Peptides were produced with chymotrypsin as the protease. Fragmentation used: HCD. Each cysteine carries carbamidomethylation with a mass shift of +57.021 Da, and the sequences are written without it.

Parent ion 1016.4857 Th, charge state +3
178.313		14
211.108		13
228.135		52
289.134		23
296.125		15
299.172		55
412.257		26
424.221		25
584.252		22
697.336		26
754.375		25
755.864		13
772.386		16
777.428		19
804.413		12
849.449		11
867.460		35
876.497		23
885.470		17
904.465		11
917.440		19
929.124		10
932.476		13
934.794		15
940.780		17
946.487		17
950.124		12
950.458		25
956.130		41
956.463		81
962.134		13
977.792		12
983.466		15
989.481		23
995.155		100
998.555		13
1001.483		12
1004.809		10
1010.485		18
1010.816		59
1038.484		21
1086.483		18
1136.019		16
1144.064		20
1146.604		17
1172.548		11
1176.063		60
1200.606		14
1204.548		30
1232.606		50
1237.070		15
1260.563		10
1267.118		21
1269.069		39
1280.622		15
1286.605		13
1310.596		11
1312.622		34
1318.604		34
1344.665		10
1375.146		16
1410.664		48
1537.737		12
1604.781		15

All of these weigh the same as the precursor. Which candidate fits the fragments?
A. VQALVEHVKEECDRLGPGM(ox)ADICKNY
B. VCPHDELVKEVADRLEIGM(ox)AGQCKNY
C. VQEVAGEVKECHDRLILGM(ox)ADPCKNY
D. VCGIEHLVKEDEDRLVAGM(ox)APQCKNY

Option A. Ion matches (b and y): 22 for A, 6 for B, 8 for C and 6 for D.

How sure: very strong
Identified fragments: parent-CH4SO(3+) (995.16); b21(2+) (1176.06); parent-NH3(3+) (1010.82); b3 (299.17); b2 (228.14); b22(2+) (1232.61); y24(2+) (1410.66); y21(2+) (1269.07); y22(2+) (1318.60); b23(2+) (1312.62); y20(2+) (1204.55); y5 (697.34); b4 (412.26); y3 (424.22); b8 (876.50); int(CK) (289.13); y4 (584.25); b7 (777.43); parent-H2O(3+) (1010.49); y18(2+) (1086.48); y24(3+) (940.78); y19(2+) (1136.02); y23(2+) (1375.15); y2 (296.13); y25(3+) (983.47); y21-CH4SO(2+) (1237.07); b16(2+) (932.48); b2-NH3 (211.11); y13(2+) (755.86); y22-CH4SO(2+) (1286.61); b13 (1537.74); y20-CH4SO(2+) (1172.55); y21-NH3(2+) (1260.56)